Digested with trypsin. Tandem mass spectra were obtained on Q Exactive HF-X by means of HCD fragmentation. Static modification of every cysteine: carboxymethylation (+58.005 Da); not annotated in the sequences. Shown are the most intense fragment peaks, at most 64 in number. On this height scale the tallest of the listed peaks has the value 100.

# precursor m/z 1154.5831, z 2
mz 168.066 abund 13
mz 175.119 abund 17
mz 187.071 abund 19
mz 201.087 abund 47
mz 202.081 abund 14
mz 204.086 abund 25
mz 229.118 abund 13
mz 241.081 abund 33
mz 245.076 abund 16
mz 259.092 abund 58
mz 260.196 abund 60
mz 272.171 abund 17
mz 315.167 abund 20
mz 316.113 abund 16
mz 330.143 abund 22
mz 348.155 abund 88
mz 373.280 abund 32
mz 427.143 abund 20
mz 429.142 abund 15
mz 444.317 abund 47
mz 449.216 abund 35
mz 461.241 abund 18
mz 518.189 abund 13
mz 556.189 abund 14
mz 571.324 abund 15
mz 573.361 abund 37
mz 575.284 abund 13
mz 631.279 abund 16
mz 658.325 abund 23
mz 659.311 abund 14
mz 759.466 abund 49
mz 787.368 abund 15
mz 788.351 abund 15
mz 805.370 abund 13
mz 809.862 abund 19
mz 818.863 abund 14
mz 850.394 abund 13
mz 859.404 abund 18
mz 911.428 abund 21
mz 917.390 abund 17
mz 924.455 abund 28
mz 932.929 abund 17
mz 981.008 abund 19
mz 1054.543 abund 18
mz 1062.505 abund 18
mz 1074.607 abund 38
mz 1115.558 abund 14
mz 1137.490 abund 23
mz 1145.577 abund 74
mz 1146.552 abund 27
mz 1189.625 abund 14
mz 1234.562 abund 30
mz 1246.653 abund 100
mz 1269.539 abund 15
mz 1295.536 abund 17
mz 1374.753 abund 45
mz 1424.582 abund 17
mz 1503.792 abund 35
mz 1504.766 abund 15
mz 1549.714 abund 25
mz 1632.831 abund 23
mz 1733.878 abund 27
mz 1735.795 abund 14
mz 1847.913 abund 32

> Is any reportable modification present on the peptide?
None.

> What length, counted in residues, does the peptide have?
The peptide is 21 residues long.

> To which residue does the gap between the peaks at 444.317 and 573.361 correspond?
Spacing 129.044 -> glutamate (E), residue mass 129.043.

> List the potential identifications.
EAFLNTEEKGDSLDSVEALIK
Confidence: near certain, 99%
Other contenders: -

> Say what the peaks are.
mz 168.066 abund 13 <unassigned>
mz 175.119 abund 17 <unassigned>
mz 187.071 abund 19 <unassigned>
mz 201.087 abund 47 <b2+>
mz 202.081 abund 14 <unassigned>
mz 204.086 abund 25 <unassigned>
mz 229.118 abund 13 <int(LD)>
mz 241.081 abund 33 <int(EE-H2O)>
mz 245.076 abund 16 <unassigned>
mz 259.092 abund 58 <int(EE)>
mz 260.196 abund 60 <y2+>
mz 272.171 abund 17 <unassigned>
mz 315.167 abund 20 <int(EKG)>
mz 316.113 abund 16 <unassigned>
mz 330.143 abund 22 <b3-H2O+>
mz 348.155 abund 88 <b3+>
mz 373.280 abund 32 <y3+>
mz 427.143 abund 20 <unassigned>
mz 429.142 abund 15 <unassigned>
mz 444.317 abund 47 <y4+>
mz 449.216 abund 35 <unassigned>
mz 461.241 abund 18 <b4+>
mz 518.189 abund 13 <unassigned>
mz 556.189 abund 14 <unassigned>
mz 571.324 abund 15 <unassigned>
mz 573.361 abund 37 <y5+>
mz 575.284 abund 13 <b5+>
mz 631.279 abund 16 <unassigned>
mz 658.325 abund 23 <b6-H2O+>
mz 659.311 abund 14 <b6-NH3+>
mz 759.466 abund 49 <y7+>
mz 787.368 abund 15 <b7-H2O+>
mz 788.351 abund 15 <b7-NH3+>
mz 805.370 abund 13 <b7+>
mz 809.862 abund 19 <b15-H2O++>
mz 818.863 abund 14 <b15++>
mz 850.394 abund 13 <unassigned>
mz 859.404 abund 18 <b16-H2O++>
mz 911.428 abund 21 <unassigned>
mz 917.390 abund 17 <b8-NH3+>
mz 924.455 abund 28 <y17++>
mz 932.929 abund 17 <b17++>
mz 981.008 abund 19 <y18++>
mz 1054.543 abund 18 <y19++>
mz 1062.505 abund 18 <b9+>
mz 1074.607 abund 38 <y10+>
mz 1115.558 abund 14 <unassigned>
mz 1137.490 abund 23 <unassigned>
mz 1145.577 abund 74 <precursor-H2O++>
mz 1146.552 abund 27 <unassigned>
mz 1189.625 abund 14 <y11+>
mz 1234.562 abund 30 <b11+>
mz 1246.653 abund 100 <y12+>
mz 1269.539 abund 15 <unassigned>
mz 1295.536 abund 17 <unassigned>
mz 1374.753 abund 45 <y13+>
mz 1424.582 abund 17 <unassigned>
mz 1503.792 abund 35 <y14+>
mz 1504.766 abund 15 <unassigned>
mz 1549.714 abund 25 <b14+>
mz 1632.831 abund 23 <y15+>
mz 1733.878 abund 27 <y16+>
mz 1735.795 abund 14 <b16+>
mz 1847.913 abund 32 <y17+>

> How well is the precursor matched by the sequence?
+1.5 ppm, based on a calculated m/z of 1154.5814.

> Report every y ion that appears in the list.
y2, y3, y4, y5, y7, y10, y11, y12, y13, y14, y15, y16, y17, y18 and y19.

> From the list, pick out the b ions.
b2, b3, b4, b5, b7, b9, b11, b14, b15, b16 and b17.

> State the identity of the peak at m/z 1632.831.
Peak at m/z 1632.831, assigned y15+: the last 15 residues (EEKGDSLDSVEALIK), charge 1+.